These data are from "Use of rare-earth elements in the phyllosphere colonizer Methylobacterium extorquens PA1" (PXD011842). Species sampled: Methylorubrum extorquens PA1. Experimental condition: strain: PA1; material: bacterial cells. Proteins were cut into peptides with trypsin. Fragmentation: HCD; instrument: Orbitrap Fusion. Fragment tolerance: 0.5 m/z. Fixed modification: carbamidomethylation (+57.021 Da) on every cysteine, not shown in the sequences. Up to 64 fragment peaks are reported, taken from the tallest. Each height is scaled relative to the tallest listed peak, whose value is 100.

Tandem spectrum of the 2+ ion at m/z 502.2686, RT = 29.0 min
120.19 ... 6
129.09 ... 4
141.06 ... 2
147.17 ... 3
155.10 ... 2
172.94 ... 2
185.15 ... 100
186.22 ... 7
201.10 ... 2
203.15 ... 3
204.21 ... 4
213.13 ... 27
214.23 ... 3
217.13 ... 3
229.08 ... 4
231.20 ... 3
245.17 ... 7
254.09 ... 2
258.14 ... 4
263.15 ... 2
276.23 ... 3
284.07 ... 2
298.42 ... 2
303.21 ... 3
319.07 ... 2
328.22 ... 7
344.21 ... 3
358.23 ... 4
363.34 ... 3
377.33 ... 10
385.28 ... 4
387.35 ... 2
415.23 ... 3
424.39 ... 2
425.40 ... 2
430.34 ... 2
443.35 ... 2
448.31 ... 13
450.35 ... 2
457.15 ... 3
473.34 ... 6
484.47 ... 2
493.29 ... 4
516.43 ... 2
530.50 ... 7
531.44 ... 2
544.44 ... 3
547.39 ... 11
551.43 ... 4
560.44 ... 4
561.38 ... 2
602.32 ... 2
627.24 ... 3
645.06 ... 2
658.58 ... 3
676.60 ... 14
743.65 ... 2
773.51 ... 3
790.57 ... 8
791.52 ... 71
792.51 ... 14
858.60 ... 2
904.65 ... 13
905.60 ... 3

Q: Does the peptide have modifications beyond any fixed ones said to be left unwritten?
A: No, there is none to report.

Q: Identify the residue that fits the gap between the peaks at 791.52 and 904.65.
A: The residue matching the gap of 113.13 is leucine or isoleucine (L/I), residue mass 113.08.

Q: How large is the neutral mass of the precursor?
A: In daltons, 1002.523, from (m/z − 1.00728) × 2.

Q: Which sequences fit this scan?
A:
1. VLDEVATEK, near certain, 99%

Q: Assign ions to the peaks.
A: y1 (147.17), y2 (276.23), y3 (377.33), y4 (448.31), y5 (547.39), y6 (676.60), y7 (791.52), y8 (904.65), b2 (213.13), b3 (328.22), y4-H2O (430.34), y7-H2O (773.51), a2 (185.15), y7 isotope (792.51), y8 isotope (905.60)

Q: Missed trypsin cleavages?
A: Zero.

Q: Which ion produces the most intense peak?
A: The peak at m/z 185.15 is the ion a2, which here means the first 2 residues (VL), charge 1+, minus CO.

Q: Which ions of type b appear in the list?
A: b2 and b3.